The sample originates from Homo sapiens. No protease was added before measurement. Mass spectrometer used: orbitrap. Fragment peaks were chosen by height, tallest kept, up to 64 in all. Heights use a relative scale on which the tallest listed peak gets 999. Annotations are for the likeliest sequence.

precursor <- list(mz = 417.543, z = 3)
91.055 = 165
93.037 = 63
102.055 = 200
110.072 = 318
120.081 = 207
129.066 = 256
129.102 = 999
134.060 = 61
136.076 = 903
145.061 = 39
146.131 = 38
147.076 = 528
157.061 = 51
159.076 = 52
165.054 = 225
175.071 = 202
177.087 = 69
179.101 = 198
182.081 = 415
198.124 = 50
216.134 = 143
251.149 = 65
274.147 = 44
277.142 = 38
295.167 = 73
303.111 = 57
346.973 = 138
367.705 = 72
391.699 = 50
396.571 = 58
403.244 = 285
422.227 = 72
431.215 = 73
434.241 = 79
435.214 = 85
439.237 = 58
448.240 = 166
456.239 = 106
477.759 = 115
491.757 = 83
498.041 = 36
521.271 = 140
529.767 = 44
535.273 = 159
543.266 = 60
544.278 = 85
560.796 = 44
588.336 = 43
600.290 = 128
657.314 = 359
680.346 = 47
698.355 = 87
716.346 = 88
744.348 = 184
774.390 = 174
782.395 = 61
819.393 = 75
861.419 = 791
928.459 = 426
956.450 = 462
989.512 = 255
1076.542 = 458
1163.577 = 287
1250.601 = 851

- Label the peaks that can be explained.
  102.055 = imm(E); 110.072 = imm(H); 136.076 = imm(Y); 145.061 = internal SG; 147.076 = a2; 157.061 = b2-H2O; 175.071 = b2; 182.081 = y1; 198.124 = internal SK-H2O; 216.134 = internal SK; 251.149 = internal HL; 295.167 = y2; 431.215 = y7++; 529.767 = y9-H2O++; 535.273 = b10++; 774.390 = y6; 819.393 = b8; 861.419 = y7; 928.459 = a9; 956.450 = b9; 989.512 = y8; 1076.542 = y9; 1163.577 = y10

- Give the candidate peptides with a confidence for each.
    SSSKSGERHLY - near certain, 99%

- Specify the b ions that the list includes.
  b2, b8, b9 and b10.

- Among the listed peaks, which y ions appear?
  y1, y2, y6, y7, y8, y9 and y10.

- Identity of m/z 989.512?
  m/z 989.512, ion y8, the last 8 residues (KSGERHLY), charge 1+.

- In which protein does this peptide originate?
  General transcription factor 3C polypeptide 3 (GTF3C3, Q9Y5Q9), residues 577 to 587.